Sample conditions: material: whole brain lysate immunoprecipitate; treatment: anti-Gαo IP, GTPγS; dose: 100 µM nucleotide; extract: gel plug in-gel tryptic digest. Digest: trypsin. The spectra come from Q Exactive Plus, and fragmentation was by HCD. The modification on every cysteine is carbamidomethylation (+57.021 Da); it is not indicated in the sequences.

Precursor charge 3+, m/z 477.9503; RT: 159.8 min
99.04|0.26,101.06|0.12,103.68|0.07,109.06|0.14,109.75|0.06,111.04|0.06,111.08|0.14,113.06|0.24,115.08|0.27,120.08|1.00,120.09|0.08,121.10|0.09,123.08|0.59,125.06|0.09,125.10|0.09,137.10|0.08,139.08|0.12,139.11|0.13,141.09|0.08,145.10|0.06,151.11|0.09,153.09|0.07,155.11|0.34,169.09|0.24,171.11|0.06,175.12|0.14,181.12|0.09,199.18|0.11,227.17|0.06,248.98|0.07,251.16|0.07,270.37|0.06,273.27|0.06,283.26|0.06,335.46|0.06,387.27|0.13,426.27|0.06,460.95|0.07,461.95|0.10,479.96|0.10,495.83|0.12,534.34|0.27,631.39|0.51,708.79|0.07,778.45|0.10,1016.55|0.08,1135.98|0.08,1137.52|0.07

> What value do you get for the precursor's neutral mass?
1430.829 Da. Working: subtract the proton mass 1.00728 from the m/z, then multiply by 3.

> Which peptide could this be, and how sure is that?
ILQAVEFPFLVR
How sure: 0.99
Other contenders: n/a

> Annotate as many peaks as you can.
y1	175.12
y3	387.27
y4	534.34
y5	631.39
y6	778.45
b2	227.17
b4	426.27
a2	199.18
immonium F	120.08

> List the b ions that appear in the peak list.
b2 and b4.

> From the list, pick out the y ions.
y1, y3, y4, y5 and y6.

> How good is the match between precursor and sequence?
The mass error is +0.3 ppm, as the calculated m/z is 477.9501.

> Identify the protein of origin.
cAMP-dependent protein kinase catalytic subunit beta (Prkacb, P68181), residues 95 to 106.